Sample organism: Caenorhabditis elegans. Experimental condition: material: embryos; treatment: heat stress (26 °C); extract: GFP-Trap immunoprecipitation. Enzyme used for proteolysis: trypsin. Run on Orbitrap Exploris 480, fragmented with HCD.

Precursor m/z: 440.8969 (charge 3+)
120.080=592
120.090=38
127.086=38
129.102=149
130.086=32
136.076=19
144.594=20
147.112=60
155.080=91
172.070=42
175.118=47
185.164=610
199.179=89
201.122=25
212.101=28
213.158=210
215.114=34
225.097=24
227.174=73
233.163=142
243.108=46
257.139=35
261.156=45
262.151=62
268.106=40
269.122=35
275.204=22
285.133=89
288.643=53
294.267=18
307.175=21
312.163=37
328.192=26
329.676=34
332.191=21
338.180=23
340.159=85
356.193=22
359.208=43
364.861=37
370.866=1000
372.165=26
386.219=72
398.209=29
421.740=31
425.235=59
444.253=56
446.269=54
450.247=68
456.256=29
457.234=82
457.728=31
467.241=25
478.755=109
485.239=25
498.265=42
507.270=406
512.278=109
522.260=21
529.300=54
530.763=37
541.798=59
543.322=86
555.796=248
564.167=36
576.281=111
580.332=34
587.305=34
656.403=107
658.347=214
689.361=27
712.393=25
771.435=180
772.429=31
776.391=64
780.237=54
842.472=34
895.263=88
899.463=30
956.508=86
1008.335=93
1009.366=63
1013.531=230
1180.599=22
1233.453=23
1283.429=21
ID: FLFHSLPM(ox)ANK (confidence 0.99)
Mods: oxidation on M8; Molecular formula: C62H93N15O15S; Mass error: -0.6 ppm; Explained intensity: 21%; Cleavages seen: 9 of 10; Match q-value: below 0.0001; Protein: Bromo domain-containing protein (swsn-9, Q17581); Location: 255-265; Species: Caenorhabditis elegans; Residues the ladder does not order: P7-M8
Identified fragments:
120.080 → Imm-F
129.102 → y1-H2O
130.086 → y1-NH3
147.112 → y1
233.163 → a2
261.156 → b2
288.643 → y5^2
332.191 → y3
457.234 → y8^2
512.278 → y5-CH4SO
522.260 → y9-NH3^2
530.763 → b9^2
576.281 → y5
587.305 → y10^2
689.361 → y6
712.393 → y7-CH4SO
776.391 → y7